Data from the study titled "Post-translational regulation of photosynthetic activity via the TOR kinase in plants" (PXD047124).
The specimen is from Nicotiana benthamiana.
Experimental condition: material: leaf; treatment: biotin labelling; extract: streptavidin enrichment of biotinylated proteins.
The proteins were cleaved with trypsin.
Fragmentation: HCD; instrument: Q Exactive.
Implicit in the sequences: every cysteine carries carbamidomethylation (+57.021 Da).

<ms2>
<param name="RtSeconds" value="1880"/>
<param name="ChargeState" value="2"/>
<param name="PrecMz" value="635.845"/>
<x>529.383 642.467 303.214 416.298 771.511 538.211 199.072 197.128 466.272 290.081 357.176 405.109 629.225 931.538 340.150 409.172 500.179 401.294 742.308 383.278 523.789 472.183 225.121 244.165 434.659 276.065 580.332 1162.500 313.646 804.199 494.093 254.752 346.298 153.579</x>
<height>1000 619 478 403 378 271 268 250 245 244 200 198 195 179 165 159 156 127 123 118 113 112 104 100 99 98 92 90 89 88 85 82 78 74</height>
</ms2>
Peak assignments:
y2 303.21
y3 416.30
y4 529.38
y5 642.47
y6 771.51
y7 931.54
y7²⁺ 466.27
y8²⁺ 523.79
y9²⁺ 580.33
b2 225.12
b3 340.15
b4 500.18
b5 629.23
b6 742.31
a2 197.13
a4 472.18
internal DC 276.07
internal CE 290.08
internal LIR 383.28
internal DCE 405.11
Best match: [Gln->pyro-Glu]-QLDCEILIRK
Estimated confidence: 0.99
PTMs: cyclisation to pyroglutamate on the N-terminus
Observed mass: 1269.675 Da
Order taken from the database: R9-K10